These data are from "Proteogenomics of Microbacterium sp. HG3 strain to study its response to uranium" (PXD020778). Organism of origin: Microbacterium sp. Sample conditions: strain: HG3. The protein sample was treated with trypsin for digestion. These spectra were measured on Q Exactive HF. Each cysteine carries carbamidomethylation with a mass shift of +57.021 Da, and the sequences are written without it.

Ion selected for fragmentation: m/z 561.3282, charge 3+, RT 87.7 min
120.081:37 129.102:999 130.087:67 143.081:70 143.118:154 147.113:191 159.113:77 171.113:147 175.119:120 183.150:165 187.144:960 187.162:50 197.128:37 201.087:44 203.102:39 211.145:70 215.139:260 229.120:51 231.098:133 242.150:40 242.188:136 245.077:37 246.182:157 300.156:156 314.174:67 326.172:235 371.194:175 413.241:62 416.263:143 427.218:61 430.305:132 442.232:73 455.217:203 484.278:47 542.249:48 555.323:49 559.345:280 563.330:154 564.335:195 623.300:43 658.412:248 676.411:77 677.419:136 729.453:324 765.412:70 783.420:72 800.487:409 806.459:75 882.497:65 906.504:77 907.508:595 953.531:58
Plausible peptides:
  LKPLDESVAAVEAIVK (very strong, 99%)
Modified residues: none | Elemental formula: C76H132N18O24 | Error: -2.0 ppm | Intensity explained: 51% | Bond coverage: 9 of 15 | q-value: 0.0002 | Order taken from the database: L1-K2, P3-S7, A13-I14
Ions assigned: 129.102 y1-H2O | 130.087 y1-NH3 | 147.113 y1 | 242.150 internal VAA | 242.188 b2 | 246.182 y2 | 300.156 internal AVE | 314.174 internal EAI | 326.172 internal PLD | 371.194 internal AAVE | 413.241 internal VEAI | 430.305 y4 | 455.217 internal PLDE | 542.249 internal PLDES | 555.323 prec-H2O³⁺ | 559.345 y5 | 658.412 y6 | 729.453 y7 | 765.412 b7-H2O | 783.420 b7 | 800.487 y8 | 882.497 b8 | 953.531 b9
Probably mixed in: TLTELFGLAR (2+, m/z 560.82): 175.119 y1 | 215.139 b2 | 416.263 y4 | 563.330 y5 | 676.411 y6 | 906.504 y8